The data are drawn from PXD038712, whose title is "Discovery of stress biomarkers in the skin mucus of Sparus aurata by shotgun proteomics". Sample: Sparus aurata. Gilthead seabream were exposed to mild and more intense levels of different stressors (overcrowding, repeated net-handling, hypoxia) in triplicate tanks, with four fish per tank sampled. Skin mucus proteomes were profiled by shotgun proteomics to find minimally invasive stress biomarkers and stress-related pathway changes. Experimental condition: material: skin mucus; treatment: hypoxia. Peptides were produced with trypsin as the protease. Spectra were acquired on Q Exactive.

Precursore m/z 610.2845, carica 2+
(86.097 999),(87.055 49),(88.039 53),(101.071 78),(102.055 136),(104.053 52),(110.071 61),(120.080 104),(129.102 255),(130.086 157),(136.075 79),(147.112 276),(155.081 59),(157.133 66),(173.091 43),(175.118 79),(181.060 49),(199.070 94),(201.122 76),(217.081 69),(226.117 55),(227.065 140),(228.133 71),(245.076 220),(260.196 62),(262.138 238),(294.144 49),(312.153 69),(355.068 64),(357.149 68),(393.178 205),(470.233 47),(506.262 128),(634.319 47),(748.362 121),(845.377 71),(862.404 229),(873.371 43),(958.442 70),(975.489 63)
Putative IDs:
  EDINNQLMDK (confidence 99%)
Molecular formula: C49H82N14O20S
Monoisotopic mass: 1218.5551 Da
Mass error: -0.5 ppm
Explained intensity: 77%
Bond coverage: 8 of 9
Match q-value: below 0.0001
Source protein: Prefoldin subunit 1 (PFDN1, A0A671TU49)
Precursor neutral mass: 1218.554 Da
Order taken from the database: E1-D2
Peak labels: y1 (147.11), y2 (262.14), y3 (393.18), y4 (506.26), y5 (634.32), y6 (748.36), y7 (862.40), y8 (975.49), b2 (245.08), y1-18 (129.10), y1-17 (130.09), y7-17 (845.38), b2-18 (227.07), a1 (102.06), a2 (217.08), IN internal (228.13), NNQ internal (357.15), INNQ internal (470.23), L/I immonium (86.10), N immonium (87.06), D immonium (88.04), Q immonium (101.07), M immonium (104.05)